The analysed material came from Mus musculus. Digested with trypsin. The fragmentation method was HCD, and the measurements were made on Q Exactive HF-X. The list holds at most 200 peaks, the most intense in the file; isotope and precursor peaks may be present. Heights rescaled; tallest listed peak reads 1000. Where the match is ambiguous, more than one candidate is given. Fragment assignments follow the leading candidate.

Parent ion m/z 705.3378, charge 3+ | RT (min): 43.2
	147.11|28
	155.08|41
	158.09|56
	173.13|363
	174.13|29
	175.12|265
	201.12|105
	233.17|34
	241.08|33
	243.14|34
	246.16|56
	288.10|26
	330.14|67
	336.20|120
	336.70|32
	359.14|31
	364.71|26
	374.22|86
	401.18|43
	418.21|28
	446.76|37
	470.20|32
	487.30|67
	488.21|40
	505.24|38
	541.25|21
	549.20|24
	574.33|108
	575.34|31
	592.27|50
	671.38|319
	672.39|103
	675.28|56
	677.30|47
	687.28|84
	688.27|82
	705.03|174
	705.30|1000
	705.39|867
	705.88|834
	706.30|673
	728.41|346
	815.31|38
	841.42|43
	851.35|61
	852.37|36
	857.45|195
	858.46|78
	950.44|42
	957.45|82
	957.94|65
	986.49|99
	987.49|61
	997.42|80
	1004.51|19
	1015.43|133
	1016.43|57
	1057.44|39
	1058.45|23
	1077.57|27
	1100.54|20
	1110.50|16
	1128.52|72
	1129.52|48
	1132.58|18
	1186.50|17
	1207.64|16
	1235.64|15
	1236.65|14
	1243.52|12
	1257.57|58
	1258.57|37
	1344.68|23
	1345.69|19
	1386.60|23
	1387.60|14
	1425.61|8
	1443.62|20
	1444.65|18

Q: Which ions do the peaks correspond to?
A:
175.12 y(1)
246.16 y(2)
374.22 y(3)
487.30 y(4)
574.33 y(5)
671.38 y(6)
336.20 y(6)^2
728.41 y(7)
364.71 y(7)^2
857.45 y(8)
986.49 y(9)
1344.68 y(13)
957.45 y(18)^2
201.12 b(2)
1015.43 b(10)
1128.52 b(11)
1257.57 b(12)
1386.60 b(13)
1443.62 b(14)
158.09 y(1)-NH3
997.42 b(10)-H2O
1110.50 b(11)-H2O
1425.61 b(14)-H2O
173.13 a(2)
155.08 internal-GP
243.14 internal-LE
174.13 a(2)+i
336.70 y(6)^2+i
575.34 y(5)+i
672.39 y(6)+i
858.46 y(8)+i
957.94 y(18)^2+i
987.49 y(9)+i
1016.43 b(10)+i
1129.52 b(11)+i
1258.57 b(12)+i
1345.69 y(13)+i
1387.60 b(13)+i

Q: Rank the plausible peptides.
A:
1) SLSTEDHSSALEEGPSLQAR	99%

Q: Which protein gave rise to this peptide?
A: DNA annealing helicase and endonuclease ZRANB3 (Zranb3, Q6NZP1), residues 578 to 597.

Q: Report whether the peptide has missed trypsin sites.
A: No, none.

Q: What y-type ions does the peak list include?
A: y1, y2, y3, y4, y5, y6, y7, y8, y9, y13 and y18.